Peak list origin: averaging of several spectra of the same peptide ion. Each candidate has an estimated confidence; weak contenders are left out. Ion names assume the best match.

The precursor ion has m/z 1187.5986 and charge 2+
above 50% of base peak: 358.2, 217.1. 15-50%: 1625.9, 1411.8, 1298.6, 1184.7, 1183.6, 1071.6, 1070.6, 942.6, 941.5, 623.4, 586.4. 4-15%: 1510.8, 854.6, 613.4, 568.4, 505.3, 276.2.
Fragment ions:
- 358.2: b(3)-H2O
- 1411.8: y(12)
- 1070.6: y(9)
- 941.5: y(8)
- 1183.6: y(10)
- 942.6: y(8) 13C
- 1071.6: y(9) 13C
- 623.4: y(5)
- 1625.9: y(14)
- 1184.7: y(10) 13C
- 505.3: b(4)-H2O
- 1510.8: y(13)
- 276.2: y(2)
Sequence: FMPFLIDVNNLEGNFIYATR (very likely, 90%)
Mods: none | Explained intensity: 74% | Residues the ladder does not order: F1-I6, G13-F15, I16-A18, T19-R20

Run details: The sample analysed here came from Zea mays. Fragmentation = HCD. Fragments were measured at unit resolution, so match them within 0.5 m/z.